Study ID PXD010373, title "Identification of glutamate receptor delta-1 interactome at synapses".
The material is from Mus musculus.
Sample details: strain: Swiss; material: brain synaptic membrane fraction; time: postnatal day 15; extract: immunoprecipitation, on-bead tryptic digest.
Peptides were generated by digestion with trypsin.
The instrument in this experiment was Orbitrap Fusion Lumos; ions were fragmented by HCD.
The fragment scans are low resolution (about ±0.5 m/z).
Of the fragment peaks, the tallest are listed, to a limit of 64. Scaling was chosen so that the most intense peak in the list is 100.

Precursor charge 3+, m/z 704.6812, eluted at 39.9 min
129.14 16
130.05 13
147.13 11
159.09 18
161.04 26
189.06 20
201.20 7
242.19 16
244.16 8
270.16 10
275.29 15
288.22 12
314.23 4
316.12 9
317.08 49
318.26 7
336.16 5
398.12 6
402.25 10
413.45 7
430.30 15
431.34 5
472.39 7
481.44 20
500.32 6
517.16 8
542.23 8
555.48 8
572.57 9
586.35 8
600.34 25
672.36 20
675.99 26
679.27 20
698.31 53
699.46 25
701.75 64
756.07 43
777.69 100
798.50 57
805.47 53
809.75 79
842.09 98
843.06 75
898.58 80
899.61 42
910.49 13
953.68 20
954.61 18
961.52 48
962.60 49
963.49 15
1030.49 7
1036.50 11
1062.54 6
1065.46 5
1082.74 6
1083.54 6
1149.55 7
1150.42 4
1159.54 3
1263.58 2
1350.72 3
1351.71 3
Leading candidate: GMQLSGSTSNSTPYTPLDKK [0.99]
PTMs: none; Calculated mass: 2111.0205 Da; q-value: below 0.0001; Protein match: Bridge-like lipid transfer protein family member 1 (Bltp1, A0A1D5RMC4); Organism: Mus musculus; Measured neutral mass: 2111.022 Da
Ions assigned: 147.13 y1, 275.29 y2, 600.34 y5, 961.52 y8, 481.44 y8^2, 1062.54 y9, 1149.55 y10, 1263.58 y11, 1350.72 y12, 675.99 y12^2, 798.50 y15^2, 842.09 y16^2, 898.58 y17^2, 962.60 y18^2, 189.06 b2, 317.08 b3, 159.09 b3^2, 430.30 b4, 517.16 b5, 805.47 b16^2, 129.14 y1-H2O, 953.68 y18-H2O^2, 500.32 b5-NH3, 910.49 b18-H2O^2, 161.04 a2, 402.25 a4, 431.34 b4+i, 1150.42 y10+i, 1351.71 y12+i